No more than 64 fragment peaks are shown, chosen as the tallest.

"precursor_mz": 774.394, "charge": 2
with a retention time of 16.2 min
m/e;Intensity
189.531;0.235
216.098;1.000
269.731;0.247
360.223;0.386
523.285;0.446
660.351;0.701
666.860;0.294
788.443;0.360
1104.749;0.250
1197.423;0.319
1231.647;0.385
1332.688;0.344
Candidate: TNTSNELKHYNVK (99%)
Modifications: none | Formula: C66H106N20O23 | Explained intensity: 79% | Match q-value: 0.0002 | Neutral mass: 1546.773 Da
Peak assignments: 360.22 = y3+, 523.29 = y4+, 660.35 = y5+, 788.44 = y6+, 1231.65 = y10+, 1332.69 = y11+, 666.86 = y11++, 216.10 = b2+

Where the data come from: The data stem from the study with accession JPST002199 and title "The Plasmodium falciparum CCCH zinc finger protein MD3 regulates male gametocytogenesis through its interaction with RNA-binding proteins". Recorded for this sample: organism: Plasmodium falciparum. The digesting enzyme was trypsin. For these spectra the fragmentation method was HCD.